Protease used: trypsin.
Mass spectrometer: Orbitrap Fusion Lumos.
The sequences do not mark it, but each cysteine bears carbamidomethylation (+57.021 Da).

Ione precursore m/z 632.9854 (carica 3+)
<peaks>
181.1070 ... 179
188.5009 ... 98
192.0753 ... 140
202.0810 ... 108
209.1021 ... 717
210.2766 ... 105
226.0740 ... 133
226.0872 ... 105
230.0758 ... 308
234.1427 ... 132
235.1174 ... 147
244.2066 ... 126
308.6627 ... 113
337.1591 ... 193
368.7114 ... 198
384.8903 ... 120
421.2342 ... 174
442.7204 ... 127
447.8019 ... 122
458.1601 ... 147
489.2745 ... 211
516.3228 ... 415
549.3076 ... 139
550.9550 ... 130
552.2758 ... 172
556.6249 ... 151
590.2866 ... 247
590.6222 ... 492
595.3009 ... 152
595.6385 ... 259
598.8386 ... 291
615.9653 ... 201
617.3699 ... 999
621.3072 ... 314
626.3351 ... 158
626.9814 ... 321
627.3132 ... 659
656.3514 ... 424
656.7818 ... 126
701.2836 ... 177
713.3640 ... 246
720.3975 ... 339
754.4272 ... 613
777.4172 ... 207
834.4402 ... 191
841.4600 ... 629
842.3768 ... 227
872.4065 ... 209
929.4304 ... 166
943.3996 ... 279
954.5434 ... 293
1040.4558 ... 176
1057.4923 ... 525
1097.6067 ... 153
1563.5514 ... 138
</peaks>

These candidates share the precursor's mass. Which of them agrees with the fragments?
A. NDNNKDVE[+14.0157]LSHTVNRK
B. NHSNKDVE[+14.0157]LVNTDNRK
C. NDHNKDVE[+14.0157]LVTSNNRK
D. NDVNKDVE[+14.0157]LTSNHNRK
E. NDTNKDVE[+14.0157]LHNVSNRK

The answer is A. Number of matched b and y ions: 17 for A, 0 for B, 2 for C, 2 for D and 2 for E.

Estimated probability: 0.90
Assignments:
y4	516.3228
y5 +T	617.3699
y6 +H	754.4272
y7 +S	841.4600
y7^2	421.2342
y8 +L	954.5434
y9 +E[+14.0157]	1097.6067
y9^2	549.3076
y10^2 +V	598.8386
y11^2 +D	656.3514
y12^2 +K	720.3975
y13^2 +N	777.4172
y14^2 +N	834.4402
b2 +ND	230.0758
b4 +NN	458.1601
b6 +KD	701.2836
b8 +VE[+14.0157]	943.3996
y6-18^2	368.7114
a2	202.0810
prec-18^3	626.9814
prec-17^3	627.3132